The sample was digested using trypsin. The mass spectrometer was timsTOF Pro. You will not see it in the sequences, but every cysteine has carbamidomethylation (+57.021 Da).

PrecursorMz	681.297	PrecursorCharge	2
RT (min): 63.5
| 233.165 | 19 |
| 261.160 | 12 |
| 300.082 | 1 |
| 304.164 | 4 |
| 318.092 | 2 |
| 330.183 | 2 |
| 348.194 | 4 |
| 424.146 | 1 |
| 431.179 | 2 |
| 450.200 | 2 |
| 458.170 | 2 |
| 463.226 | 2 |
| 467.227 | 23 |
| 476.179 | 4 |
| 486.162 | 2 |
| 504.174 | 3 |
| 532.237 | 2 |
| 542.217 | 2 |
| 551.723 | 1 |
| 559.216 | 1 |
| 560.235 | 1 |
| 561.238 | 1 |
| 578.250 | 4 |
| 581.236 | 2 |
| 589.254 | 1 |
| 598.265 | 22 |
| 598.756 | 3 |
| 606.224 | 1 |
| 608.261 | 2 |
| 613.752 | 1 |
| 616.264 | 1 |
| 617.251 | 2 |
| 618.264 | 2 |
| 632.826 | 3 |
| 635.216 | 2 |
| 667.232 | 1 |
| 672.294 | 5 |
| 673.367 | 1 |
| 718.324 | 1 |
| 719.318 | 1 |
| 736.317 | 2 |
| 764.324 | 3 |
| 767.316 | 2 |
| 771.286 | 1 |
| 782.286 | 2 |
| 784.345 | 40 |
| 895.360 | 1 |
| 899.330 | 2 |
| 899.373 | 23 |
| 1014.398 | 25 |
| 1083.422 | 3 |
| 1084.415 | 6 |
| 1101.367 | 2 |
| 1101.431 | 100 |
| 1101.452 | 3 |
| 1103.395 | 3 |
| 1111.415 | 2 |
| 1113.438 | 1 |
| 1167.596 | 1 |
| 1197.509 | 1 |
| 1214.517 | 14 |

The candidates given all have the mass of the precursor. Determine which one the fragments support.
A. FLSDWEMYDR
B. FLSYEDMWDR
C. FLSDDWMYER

The answer is C.

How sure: very strong
Annotation: 304.164 -> y2, 467.227 -> y3, 598.265 -> y4, 784.345 -> y5, 899.373 -> y6, 1014.398 -> y7, 1101.431 -> y8, 1214.517 -> y9, 261.160 -> b2, 348.194 -> b3, 578.250 -> b5, 764.324 -> b6, 895.360 -> b7, 450.200 -> y3-NH3, 581.236 -> y4-NH3, 767.316 -> y5-NH3, 1083.422 -> y8-H2O, 1084.415 -> y8-NH3, 542.217 -> y8-H2O 2+, 598.756 -> y9-H2O 2+, 330.183 -> b3-H2O, 560.235 -> b5-H2O, 233.165 -> a2, 672.294 -> precursor-H2O 2+, 300.082 -> internal SDD-H2O, 318.092 -> internal SDD, 431.179 -> internal LSDD, 504.174 -> internal SDDW